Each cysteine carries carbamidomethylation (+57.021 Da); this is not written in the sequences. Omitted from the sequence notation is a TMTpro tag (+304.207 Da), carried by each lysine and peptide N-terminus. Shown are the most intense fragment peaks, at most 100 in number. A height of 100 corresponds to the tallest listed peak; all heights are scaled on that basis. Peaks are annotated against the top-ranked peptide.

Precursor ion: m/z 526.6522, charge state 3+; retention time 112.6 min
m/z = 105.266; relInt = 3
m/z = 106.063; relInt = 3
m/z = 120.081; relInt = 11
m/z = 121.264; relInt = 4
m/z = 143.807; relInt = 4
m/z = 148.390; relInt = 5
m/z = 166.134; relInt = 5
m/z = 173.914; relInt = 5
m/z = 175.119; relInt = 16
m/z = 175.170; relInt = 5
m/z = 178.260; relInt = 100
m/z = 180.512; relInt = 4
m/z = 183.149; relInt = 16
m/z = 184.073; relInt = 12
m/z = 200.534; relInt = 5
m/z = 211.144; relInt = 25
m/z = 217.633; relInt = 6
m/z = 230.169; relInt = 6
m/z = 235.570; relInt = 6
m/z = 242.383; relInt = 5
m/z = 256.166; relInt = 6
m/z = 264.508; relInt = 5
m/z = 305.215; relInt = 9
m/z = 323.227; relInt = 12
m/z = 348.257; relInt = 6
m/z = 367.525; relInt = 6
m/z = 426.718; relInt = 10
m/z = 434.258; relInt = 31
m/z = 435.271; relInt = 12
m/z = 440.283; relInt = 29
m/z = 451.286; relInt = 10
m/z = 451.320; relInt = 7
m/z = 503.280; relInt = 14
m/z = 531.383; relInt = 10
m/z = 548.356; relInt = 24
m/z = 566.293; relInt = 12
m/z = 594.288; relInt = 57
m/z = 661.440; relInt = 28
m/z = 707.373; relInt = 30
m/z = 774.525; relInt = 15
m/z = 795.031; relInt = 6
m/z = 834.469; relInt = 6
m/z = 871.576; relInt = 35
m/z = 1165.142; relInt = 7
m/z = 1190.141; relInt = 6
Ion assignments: 175.119: y1; 435.271: y3; 548.356: y4; 661.440: y5; 774.525: y6; 871.576: y7; 434.258: b1; 594.288: b2; 707.373: b3; 566.293: a2; 183.149: internal LP-CO; 211.144: internal LP; 120.081: imm F; 305.215: cleaved tag
Candidates, best first:
* ECLPLIIFLR, 99%
Formula: C68[13C]7H125N15[15N]2O17S | Calculated mass: 1576.9336 Da | Explained intensity: 50% | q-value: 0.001 | Organism: Mus musculus | Measured neutral mass: 1576.935 Da

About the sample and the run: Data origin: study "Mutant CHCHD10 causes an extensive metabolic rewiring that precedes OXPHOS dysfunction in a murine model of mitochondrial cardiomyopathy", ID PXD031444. Origin (species): Mus musculus. Experimental condition: material: heart. Digestion: trypsin. Run on Orbitrap Fusion Lumos, fragmented with HCD.